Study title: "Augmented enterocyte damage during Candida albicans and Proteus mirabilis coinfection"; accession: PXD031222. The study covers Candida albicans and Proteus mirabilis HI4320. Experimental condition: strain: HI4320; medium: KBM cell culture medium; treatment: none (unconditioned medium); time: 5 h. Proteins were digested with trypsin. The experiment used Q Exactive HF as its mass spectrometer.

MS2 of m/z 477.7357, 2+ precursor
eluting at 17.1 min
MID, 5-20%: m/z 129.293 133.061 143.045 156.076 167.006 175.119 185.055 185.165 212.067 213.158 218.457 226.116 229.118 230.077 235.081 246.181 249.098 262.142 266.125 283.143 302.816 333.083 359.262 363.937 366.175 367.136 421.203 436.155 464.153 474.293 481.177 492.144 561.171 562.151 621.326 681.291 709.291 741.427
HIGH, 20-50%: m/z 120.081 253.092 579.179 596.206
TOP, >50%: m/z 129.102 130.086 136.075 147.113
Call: DNNHDLVK (high, 99%)
Modified residues: none
Cleavages seen: 5 of 7
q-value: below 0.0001
Neutral mass: 953.457 Da
Order taken from the database: D1-N2, N3-H4
Explained peaks:
147.11 → y1
246.18 → y2
359.26 → y3
474.29 → y4
230.08 → b2
481.18 → b4
596.21 → b5
709.29 → b6
129.10 → y1-H2O
130.09 → y1-NH3
212.07 → b2-H2O
464.15 → b4-NH3
579.18 → b5-NH3
681.29 → a6
185.17 → int(LV-CO)
213.16 → int(LV)
229.12 → int(DL)
253.09 → int(HD)
366.18 → int(HDL)
367.14 → int(NHD)